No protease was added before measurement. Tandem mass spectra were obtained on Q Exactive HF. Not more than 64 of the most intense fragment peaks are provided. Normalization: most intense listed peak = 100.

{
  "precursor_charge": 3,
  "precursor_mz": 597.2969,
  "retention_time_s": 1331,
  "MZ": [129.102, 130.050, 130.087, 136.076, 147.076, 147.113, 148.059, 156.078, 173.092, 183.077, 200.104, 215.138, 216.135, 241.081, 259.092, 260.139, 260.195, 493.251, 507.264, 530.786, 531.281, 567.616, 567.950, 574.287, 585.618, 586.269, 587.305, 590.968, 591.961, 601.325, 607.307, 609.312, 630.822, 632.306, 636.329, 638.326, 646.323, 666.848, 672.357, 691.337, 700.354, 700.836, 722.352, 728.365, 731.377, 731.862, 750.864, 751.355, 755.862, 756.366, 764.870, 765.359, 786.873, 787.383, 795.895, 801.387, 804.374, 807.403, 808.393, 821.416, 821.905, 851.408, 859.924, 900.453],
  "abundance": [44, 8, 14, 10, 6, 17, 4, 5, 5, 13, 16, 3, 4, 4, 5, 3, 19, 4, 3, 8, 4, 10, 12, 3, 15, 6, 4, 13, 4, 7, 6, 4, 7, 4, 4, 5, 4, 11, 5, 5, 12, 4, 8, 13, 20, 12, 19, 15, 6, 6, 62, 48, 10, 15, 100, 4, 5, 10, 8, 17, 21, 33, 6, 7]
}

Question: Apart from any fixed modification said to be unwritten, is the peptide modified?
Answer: None to report.

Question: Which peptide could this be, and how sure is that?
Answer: AQEEMLRKERELEE
Assignment confidence: 99%

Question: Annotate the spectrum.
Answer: 130.05 (y1-H2O) | 148.06 (y1) | 183.08 (b2-NH3) | 200.10 (b2) | 259.09 (y2-H2O) | 601.33 (y9^2+) | 636.33 (b10^2+) | 666.85 (y10^2+) | 700.84 (b11^2+) | 722.35 (y11-H2O^2+) | 731.38 (y11^2+) | 786.87 (y12-H2O^2+) | 787.38 (y12-NH3^2+) | 795.90 (y12^2+) | 804.37 (y6) | 821.91 (b13^2+) | 851.41 (y13-NH3^2+) | 859.92 (y13^2+)

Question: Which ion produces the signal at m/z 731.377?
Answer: The peak at m/z 731.377 belongs to y11^2+, i.e. the last 11 residues (EMLRKERELEE), charge 2+.

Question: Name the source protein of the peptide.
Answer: Talin-1 (TLN1, Q9Y490), residues 2504 to 2517.